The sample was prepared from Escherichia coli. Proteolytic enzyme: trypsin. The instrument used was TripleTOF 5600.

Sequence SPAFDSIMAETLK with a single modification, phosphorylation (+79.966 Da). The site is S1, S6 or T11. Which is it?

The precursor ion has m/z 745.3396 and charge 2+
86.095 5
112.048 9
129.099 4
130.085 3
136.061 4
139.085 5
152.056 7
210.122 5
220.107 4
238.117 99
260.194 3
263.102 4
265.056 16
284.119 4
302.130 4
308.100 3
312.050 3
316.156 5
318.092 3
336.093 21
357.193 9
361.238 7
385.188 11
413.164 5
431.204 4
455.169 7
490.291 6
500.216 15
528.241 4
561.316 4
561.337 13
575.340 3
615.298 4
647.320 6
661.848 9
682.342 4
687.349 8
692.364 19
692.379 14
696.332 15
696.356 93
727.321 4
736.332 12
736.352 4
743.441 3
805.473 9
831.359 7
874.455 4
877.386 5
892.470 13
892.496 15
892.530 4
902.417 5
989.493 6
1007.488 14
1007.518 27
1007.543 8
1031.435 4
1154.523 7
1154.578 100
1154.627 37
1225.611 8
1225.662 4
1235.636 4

The modification is on S1: S(ph)PAFDSIMAETLK. Agreement with b3 at 336.093, y9 at 1007.518 and y10 at 1154.578 is found for S1 but not for S6. The signal assigned to b3 at 336.093, y9 at 1007.518 and y10 at 1154.578 is compatible with S1 and not with T11.

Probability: 0.99
Peaks accounted for:
L/I immonium 86.095
y1-NH3 130.085
b3-H3PO4 238.117
y2 260.194
internal FD 263.102
b2 265.056
a3 308.100
b3 336.093
y3 361.238
b4-H3PO4 385.188
y4 490.291
b5-H3PO4 500.216
y5 561.316
y12^2 661.848
y6 692.364
precursor-H3PO4^2 696.356
precursor-H2O^2 736.332
b8-H3PO4 831.359
y8-H2O 874.455
y8 892.470
b9-H3PO4 902.417
y9-H2O 989.493
y9 1007.518
b10-H3PO4 1031.435
y10 1154.578
y11 1225.611